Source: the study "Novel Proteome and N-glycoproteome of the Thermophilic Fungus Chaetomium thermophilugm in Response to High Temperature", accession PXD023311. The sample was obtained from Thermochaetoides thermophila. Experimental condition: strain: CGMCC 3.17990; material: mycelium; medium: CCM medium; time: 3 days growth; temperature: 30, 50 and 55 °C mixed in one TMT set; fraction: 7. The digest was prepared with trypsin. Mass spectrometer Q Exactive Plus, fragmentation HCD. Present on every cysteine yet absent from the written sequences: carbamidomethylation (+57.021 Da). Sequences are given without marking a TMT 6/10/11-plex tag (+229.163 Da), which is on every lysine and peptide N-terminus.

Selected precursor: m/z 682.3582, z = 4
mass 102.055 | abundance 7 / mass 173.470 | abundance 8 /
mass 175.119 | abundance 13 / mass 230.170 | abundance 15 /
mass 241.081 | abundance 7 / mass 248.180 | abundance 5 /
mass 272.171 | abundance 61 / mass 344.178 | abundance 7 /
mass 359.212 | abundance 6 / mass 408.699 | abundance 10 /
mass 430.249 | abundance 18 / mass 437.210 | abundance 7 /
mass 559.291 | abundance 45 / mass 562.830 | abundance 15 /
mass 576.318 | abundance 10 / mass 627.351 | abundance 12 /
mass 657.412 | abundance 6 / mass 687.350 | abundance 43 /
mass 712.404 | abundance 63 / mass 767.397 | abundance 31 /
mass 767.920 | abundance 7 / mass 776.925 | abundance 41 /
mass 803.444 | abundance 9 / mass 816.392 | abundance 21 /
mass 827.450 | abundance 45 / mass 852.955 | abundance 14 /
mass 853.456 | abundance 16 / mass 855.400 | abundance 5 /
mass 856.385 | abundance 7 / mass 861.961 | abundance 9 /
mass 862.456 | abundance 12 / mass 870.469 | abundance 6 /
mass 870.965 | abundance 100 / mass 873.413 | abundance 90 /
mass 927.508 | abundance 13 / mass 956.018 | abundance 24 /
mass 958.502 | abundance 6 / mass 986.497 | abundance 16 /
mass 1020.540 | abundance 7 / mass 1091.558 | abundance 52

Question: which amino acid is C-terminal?
Residue: arginine (R).

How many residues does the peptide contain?
The peptide is 20 residues long.

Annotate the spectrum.
Imm-E = 102.055, y1+ = 175.119, whole tag = 230.170, b1+ = 359.212, b2+ = 430.249, b3+ = 559.291, y7++ = 562.830, y8++ = 627.351, internal-GLEK = 657.412, b4+ = 687.350, y10++ = 712.404, y6+ = 767.397, y11-H2O++ = 767.920, y11++ = 776.925, b5+ = 816.392, y12++ = 827.450, b6-H2O+ = 855.400, b6-NH3+ = 856.385, y13-H2O++ = 861.961, y13-NH3++ = 862.456, y13++ = 870.965, b6+ = 873.413, y14++ = 927.508, y15++ = 956.018, a7+ = 958.502, b7+ = 986.497, y16++ = 1020.540

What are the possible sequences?
EAEQEGLSTEGLEKPNHMIR
Chance of being right: 99%